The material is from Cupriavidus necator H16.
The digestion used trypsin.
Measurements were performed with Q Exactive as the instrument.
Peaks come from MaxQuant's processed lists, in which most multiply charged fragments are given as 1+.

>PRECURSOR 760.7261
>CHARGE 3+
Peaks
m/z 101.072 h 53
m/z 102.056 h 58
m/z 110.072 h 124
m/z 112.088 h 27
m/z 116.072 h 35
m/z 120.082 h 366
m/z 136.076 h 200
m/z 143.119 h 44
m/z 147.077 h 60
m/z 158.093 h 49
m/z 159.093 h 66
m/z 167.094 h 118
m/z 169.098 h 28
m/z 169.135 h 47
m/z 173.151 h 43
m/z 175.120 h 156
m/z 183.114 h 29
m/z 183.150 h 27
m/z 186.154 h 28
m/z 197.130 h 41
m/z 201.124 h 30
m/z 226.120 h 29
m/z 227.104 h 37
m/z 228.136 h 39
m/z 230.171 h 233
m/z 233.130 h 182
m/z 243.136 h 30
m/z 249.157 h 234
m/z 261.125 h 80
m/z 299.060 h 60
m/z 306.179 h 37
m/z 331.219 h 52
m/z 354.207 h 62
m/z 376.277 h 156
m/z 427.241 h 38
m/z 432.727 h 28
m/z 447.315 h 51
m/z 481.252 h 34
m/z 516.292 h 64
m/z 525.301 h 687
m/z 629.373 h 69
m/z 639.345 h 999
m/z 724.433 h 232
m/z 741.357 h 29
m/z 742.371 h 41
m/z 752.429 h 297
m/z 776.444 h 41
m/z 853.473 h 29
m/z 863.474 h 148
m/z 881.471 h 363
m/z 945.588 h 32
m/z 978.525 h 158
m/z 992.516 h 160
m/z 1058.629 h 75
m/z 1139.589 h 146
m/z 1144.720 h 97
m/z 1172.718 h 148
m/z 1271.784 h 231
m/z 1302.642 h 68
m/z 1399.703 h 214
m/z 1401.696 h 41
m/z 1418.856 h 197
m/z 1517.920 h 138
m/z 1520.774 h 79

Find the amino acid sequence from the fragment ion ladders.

The precursor's neutral mass is 2279.156 Da, given m/z 760.7261 and charge 3+.

y series, read from the C-terminus, starting from water plus a proton (19.018):
y1 175.120: +156.102 = R
y? 516.292: +341.172 = residues left unassigned
y? 629.373: +113.081 = L/I
y? 776.444: +147.071 = F
y? 863.474: +87.030 = S
y? 992.516: +129.042 = E
y? 1139.589: +147.073 = F
y? 1302.642: +163.053 = Y
y? 1399.703: +97.061 = P
Intact peptide (MH+) less the final y ion: 880.46 = residues left unassigned

b ions, from the N-terminus, starting at a proton (1.007):
b1 331.219: +330.212 = T with the terminal +229.16
b2 525.301: +194.082 = H(+57.02)
b3 639.345: +114.044 = N
b4 752.429: +113.084 = L/I
b5 881.471: +129.042 = E
b6 978.525: +97.054 = P

What the steps support is (+229.16)-TH(+57.02)NLEPYFESFL(341.172 Da)R; they leave the rest open. Each L may be isoleucine.

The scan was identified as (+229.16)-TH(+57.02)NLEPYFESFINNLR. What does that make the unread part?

341.172 Da is NNL, whose residues add up to 341.170.
Total: 2279.154 Da calculated, 2279.156 Da from the precursor.

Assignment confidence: 0.90
Labelled peaks:
immonium E 102.056
immonium H 110.072
immonium R-NH3 112.088
immonium F 120.082
immonium Y 136.076
y1-NH3 158.093
y1 175.120
internal EP 227.104
internal NL 228.136
tag ion 230.171
internal PY-CO 233.130
internal LE 243.136
internal PY 261.125
b1 331.219
b5-NH3(2+) 432.727
b6-NH3(2+) 481.252
y4 516.292
b2 525.301
y5 629.373
b3 639.345
a4 724.433
b4 752.429
y6 776.444
a5 853.473
y7 863.474
b5 881.471
b6 978.525
y8 992.516
y9 1139.589
y10 1302.642
y11 1399.703